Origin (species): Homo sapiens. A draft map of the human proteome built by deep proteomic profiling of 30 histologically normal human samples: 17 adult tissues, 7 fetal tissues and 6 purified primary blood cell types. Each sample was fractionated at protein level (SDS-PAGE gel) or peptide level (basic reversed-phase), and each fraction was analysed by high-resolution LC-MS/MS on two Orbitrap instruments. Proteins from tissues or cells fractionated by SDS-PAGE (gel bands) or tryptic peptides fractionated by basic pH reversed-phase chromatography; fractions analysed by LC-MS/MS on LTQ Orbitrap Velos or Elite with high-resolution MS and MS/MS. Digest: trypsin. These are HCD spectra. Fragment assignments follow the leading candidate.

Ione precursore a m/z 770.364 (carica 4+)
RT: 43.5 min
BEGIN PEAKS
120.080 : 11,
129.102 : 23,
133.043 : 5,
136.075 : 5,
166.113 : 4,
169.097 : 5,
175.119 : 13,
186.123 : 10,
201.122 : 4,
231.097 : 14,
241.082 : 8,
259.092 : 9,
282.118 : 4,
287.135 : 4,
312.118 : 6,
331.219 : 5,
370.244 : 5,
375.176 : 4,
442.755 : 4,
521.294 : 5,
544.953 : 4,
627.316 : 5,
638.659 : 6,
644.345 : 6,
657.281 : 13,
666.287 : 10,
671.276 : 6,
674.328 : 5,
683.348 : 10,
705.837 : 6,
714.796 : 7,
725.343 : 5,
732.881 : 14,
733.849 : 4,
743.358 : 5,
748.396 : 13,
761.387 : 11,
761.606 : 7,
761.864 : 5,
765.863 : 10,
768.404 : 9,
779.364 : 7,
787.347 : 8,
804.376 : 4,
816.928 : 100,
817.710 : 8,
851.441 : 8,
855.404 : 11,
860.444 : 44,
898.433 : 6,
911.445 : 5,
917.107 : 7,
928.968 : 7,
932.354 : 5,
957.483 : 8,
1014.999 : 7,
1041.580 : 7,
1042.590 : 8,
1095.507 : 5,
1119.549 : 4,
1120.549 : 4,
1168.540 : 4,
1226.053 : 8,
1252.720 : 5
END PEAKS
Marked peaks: 175.12 [y1+], 331.22 [y2+], 166.11 [y2++], 644.35 [y5+], 804.38 [y6+], 683.35 [y11++], 732.88 [y12++], 768.40 [y13++], 816.93 [y14++], 544.95 [y14+++], 860.44 [y15++], 928.97 [y16++], 957.48 [y17++], 638.66 [y17+++], 1015.00 [y18++], 1168.54 [y20++], 779.36 [y20+++], 1226.05 [y21++], 817.71 [y21+++], 855.40 [y22+++], 917.11 [y24+++], 705.84 [y25++++], 259.09 [b2+], 743.36 [b7+], 627.32 [y5-NH3+], 787.35 [y6-NH3+], 851.44 [y15-H2O++], 241.08 [b2-H2O+], 312.12 [b3-H2O+], 725.34 [b7-H2O+], 671.28 [b12-H2O++], 714.80 [b13-H2O++], 231.10 [a2+], 765.86 [precursor-H2O++++], 169.10 [internal PA], 186.12 [internal GK], 201.12 [internal VT], 282.12 [internal GHS], 370.24 [internal AGKL], 120.08 [immonium F], 133.04 [immonium C(cam)]
Putative peptide: EEAGKLDFC[Carbamidomethyl]DGHSPAVTITFVC[Carbamidomethyl]PSERR
Conf.: high
Mods: carbamidomethylation on C9 and carbamidomethylation on C22
Molecular formula: C131H204N38O44S2
From protein: Cation-independent mannose-6-phosphate receptor (IGF2R, P11717)
Location: 267-293
Protein's organism: Homo sapiens
Observed mass: 3077.427 Da